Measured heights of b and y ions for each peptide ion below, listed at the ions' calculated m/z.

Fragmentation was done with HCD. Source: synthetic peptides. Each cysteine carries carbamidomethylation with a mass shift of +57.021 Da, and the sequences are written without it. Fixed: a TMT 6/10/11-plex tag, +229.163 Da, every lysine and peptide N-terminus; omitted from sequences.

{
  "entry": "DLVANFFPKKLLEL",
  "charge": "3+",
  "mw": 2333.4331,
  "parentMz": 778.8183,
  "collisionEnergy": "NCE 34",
  "masses": [345.20,458.28,557.35,628.39,649.94,723.48,742.43,745.94,797.01,844.57,854.03,889.50,939.09,995.63,1036.57,1298.88,1445.95],
  "heights": [617,470,529,397,999,514,823,191,132,162,191,705,279,176,397,367,103],
  "annotation": ["b1","b2","b3","b4","y7^2","y8^2","b5","b9^2","y9^2","y5","y10^2","b6","y12^2","y13^2","b7","y7","y8"]
}

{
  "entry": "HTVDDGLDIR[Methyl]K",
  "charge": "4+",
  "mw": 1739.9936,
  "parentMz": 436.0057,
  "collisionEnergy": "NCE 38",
  "masses": [184.12,234.64,273.70,284.18,330.24,341.69,367.23,376.28,387.76,399.20,427.71,444.30,468.28,472.81,530.32,567.35,587.84,637.37,682.37,797.40,854.42],
  "heights": [180,130,30,20,999,50,559,190,50,40,40,10,290,260,180,20,360,50,20,20,50],
  "annotation": ["b1^2","b2^2","y2^2","b3^2","y3^2","b4^2","b1","y1","y4^2","b5^2","b6^2","y5^2","b2","y6^2","y7^2","b3","y8^2","y9^2","b4","b5","b6"]
}

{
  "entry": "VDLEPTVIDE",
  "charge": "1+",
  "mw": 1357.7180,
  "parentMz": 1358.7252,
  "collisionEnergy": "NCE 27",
  "masses": [329.24,444.27,557.35,673.34,686.39,783.45,884.49,983.56,1096.65,1211.67],
  "heights": [70,210,130,120,999,50,150,440,410,490],
  "annotation": ["b1","b2","b3","y6","b4","b5","b6","b7","b8","b9"]
}

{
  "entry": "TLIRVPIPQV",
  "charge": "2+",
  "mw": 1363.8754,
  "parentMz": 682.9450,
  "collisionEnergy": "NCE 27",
  "masses": [246.14,331.22,343.20,406.78,444.30,455.31,511.85,553.33,557.39,560.38,624.41,652.40,713.49,808.50,812.56,921.59,1022.69,1034.67],
  "heights": [20,130,999,30,80,10,300,80,40,130,529,20,30,40,70,50,350,70],
  "annotation": ["y2","b1","y3","b5^2","b2","b6^2","b7^2","y5","b3","b8^2","b9^2","y6","b4","y7","b5","y8","b7","y9"]
}

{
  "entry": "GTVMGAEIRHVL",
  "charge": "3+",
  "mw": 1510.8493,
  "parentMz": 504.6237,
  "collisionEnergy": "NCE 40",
  "masses": [132.10,231.17,287.19,368.23,388.24,487.31,524.33,572.82,618.35,637.41,641.35,675.37,746.41,766.46,837.49,875.45,894.52,988.53,1025.56],
  "heights": [120,90,70,70,709,999,130,649,210,170,100,270,120,180,70,170,320,80,80],
  "annotation": ["y1","y2","b1","y3","b2","b3","y4","b9^2","b4","y5","b10^2","b5","b6","y6","y7","b7","y8","b8","y9"]
}

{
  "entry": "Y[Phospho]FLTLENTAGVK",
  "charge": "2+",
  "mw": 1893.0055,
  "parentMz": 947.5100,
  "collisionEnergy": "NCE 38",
  "masses": [376.28,473.20,475.34,532.37,603.40,620.27,704.45,733.35,818.49,834.40,1060.62,1076.53,1161.67,1190.57,1291.62,1362.65,1419.68,1421.82,1518.74],
  "heights": [999,709,200,629,370,500,230,450,310,280,200,250,240,130,50,30,50,80,60],
  "annotation": ["y1","b1","y2","y3","y4","b2","y5","b3","y6","b4","y8","b6","y9","b7","b8","b9","b10","y11","b11"]
}

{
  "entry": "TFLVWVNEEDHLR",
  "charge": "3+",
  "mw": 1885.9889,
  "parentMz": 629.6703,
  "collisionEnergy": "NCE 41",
  "masses": [175.12,213.13,288.20,331.22,425.26,478.29,540.29,591.37,669.33,690.44,798.37,876.52,912.42,975.59,1011.49,1197.56],
  "heights": [200,30,80,130,470,549,110,999,110,839,90,100,300,20,120,40],
  "annotation": ["y1","y3^2","y2","b1","y3","b2","y4","b3","y5","b4","y6","b5","y7","b6","y8","y9"]
}

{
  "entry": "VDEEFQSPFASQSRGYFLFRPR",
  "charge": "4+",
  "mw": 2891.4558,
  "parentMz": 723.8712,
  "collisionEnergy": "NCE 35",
  "masses": [175.12,272.17,329.24,444.27,528.95,573.31,575.34,577.97,610.33,639.34,649.86,682.02,688.43,702.35,713.89,757.40,792.92,835.49,849.42,866.46,914.98,958.50,977.48,998.56,1022.53,1029.49,1055.58,1064.51,1096.06],
  "heights": [60,70,50,140,10,240,20,20,320,130,20,10,20,999,20,110,150,20,450,210,629,310,160,20,80,10,20,120,20],
  "annotation": ["y1","y2","b1","b2","y13^3","b3","y4","y14^3","y15^3","y16^3","y10^2","y17^3","y5","b4","y11^2","y12^2","y13^2","y6","b5","y14^2","y15^2","y16^2","b6","y7","y17^2","b16^2","y8","b7","y18^2"]
}

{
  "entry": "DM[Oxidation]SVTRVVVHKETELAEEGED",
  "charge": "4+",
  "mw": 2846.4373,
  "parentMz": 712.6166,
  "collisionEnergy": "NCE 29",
  "masses": [134.04,263.09,320.11,345.20,449.15,517.78,567.31,576.34,616.85,619.35,653.04,685.38,696.05,733.75,757.42,800.44,843.45,862.46,905.47],
  "heights": [150,80,80,40,50,30,40,100,70,130,90,40,579,679,759,999,619,619,110],
  "annotation": ["y1","y2","y3","b1","y4","b7^2","b8^2","b11^3","b9^2","b12^3","b13^3","b10^2","b14^3","b15^3","b16^3","b17^3","b18^3","b19^3","b20^3"]
}

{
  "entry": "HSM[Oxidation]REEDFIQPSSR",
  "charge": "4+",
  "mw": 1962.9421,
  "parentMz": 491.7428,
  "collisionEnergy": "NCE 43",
  "masses": [175.12,223.62,262.15,349.18,367.23,377.51,446.24,454.26,508.25,539.26,565.76,574.29,639.29],
  "heights": [207,86,69,207,69,103,964,34,52,34,999,86,103],
  "annotation": ["y1","y4^2","y2","y3","b1","b7^3","y4","b2","b6^2","b11^3","b7^2","y5","b8^2"]
}

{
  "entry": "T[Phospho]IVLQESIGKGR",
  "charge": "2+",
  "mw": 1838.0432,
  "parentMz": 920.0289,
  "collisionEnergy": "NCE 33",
  "masses": [175.12,232.14,411.18,524.27,589.40,608.86,623.34,646.42,658.40,714.94,736.42,759.50,832.97,846.54,864.48,975.58,993.52,1103.64,1216.72,1315.79,1428.87],
  "heights": [280,170,999,170,100,140,500,390,240,559,200,210,50,659,200,250,90,380,519,380,320],
  "annotation": ["y1","y2","b1","b2","y3","y9^2","b3","y4","y10^2","y11^2","b4","y5","b11^2","y6","b5","y7","b6","y8","y9","y10","y11"]
}

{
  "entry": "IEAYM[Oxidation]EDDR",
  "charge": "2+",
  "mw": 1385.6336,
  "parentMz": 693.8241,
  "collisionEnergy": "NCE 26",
  "masses": [175.12,290.15,343.25,405.17,472.30,543.33,706.40,844.31,853.43,915.35,982.48,1044.39,1097.50,1212.53],
  "heights": [500,999,190,100,150,90,130,50,50,50,50,120,420,200],
  "annotation": ["y1","y2","b1","y3","b2","b3","b4","y6","b5","y7","b6","y8","b7","b8"]
}